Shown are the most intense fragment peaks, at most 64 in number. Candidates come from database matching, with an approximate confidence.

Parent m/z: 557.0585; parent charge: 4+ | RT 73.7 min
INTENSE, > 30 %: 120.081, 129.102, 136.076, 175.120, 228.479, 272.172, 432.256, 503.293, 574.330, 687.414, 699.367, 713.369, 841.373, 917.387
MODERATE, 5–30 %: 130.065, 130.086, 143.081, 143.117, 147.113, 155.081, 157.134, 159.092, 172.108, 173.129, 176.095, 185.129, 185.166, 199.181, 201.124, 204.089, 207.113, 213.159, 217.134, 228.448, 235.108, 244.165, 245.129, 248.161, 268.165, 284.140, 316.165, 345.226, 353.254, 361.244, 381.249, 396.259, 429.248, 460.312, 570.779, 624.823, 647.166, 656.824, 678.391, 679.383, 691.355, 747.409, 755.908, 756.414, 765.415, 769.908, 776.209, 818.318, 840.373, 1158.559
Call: SDMM(+15.99)SHLVKIPGIIIAASAVR (tentative, 55%); alternatively SDM(+15.99)MSHLVKIPGIIIAASAVR (tentative, 45%)
Protein: DNA replication licensing factor MCM5 (MCM5, P33992)
Position in protein: 142-162
Organism: Homo sapiens
Fragment annotation for the first candidate: 574.330 = y_6 | 503.293 = y_5 | 687.414 = y_7 | 175.120 = y_1 | 917.387 = b_8 | 432.256 = y_4 | 713.369 = b_13^2+ | 656.824 = b_12^2+ | 268.165 = int(IPG) | 769.908 = b_14^2+ | 1158.559 = b_10 | 818.318 = b_7 | 396.259 = int(KIPG) | 381.249 = int(IPGI) | 345.226 = y_3 | 570.779 = b_10-18^2+

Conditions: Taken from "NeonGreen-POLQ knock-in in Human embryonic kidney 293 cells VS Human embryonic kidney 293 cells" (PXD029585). The material is from Homo sapiens. Recorded for this sample: strain: HEK-293T; material: nuclear extract; extract: mNeonGreen-Trap immunoprecipitation. The proteins underwent trypsin digestion. Acquisition: HCD on Orbitrap Exploris 480.